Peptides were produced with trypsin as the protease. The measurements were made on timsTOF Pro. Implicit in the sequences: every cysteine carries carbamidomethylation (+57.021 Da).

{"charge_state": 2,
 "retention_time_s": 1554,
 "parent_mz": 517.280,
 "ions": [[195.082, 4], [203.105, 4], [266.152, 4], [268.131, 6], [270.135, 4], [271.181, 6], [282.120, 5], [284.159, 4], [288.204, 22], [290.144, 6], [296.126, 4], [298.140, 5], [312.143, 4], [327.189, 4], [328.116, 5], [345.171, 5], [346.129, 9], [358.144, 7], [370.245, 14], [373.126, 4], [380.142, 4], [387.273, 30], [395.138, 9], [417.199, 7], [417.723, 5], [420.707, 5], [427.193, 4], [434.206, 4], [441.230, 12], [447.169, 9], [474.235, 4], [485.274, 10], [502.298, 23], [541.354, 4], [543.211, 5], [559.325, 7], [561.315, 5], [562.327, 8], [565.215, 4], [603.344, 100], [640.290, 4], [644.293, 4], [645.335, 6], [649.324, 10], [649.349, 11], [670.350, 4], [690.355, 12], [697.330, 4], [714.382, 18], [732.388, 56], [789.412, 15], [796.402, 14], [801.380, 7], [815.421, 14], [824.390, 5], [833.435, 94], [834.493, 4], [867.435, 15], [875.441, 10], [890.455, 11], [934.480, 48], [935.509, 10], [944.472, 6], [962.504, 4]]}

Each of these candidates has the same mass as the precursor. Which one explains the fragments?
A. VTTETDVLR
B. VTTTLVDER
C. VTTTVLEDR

Answer: A

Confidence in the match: 99%
Peak identities: 271.181: y2-NH3, 284.159: b3-H2O, 288.204: y2, 370.245: y3-NH3, 387.273: y3, 447.169: internal TETD, 485.274: y4-NH3, 502.298: y4, 603.344: y5, 714.382: y6-H2O, 732.388: y6, 815.421: y7-H2O, 833.435: y7, 934.480: y8